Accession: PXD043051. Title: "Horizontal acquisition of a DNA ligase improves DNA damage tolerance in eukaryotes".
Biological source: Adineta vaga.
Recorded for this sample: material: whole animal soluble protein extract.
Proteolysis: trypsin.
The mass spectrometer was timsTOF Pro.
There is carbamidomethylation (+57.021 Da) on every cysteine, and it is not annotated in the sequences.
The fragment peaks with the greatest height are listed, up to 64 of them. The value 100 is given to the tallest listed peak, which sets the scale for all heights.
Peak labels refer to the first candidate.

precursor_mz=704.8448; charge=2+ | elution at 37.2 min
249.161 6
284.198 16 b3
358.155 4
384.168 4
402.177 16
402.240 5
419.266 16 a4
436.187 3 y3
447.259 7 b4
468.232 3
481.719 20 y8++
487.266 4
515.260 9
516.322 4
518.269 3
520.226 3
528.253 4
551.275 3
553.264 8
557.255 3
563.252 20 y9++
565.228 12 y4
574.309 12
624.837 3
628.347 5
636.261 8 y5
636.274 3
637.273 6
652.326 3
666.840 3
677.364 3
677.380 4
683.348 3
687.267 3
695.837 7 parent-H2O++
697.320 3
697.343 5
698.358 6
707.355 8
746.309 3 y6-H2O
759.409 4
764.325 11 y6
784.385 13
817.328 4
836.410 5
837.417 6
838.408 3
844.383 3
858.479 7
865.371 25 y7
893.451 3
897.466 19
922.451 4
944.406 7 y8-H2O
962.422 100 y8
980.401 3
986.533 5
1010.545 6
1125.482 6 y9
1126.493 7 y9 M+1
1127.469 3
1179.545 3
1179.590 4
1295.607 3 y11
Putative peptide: LGLYPTQAECEK
Probability: 50%
Next best: LGIYPTQAECEK (50%)
Precursor neutral mass: 1407.675 Da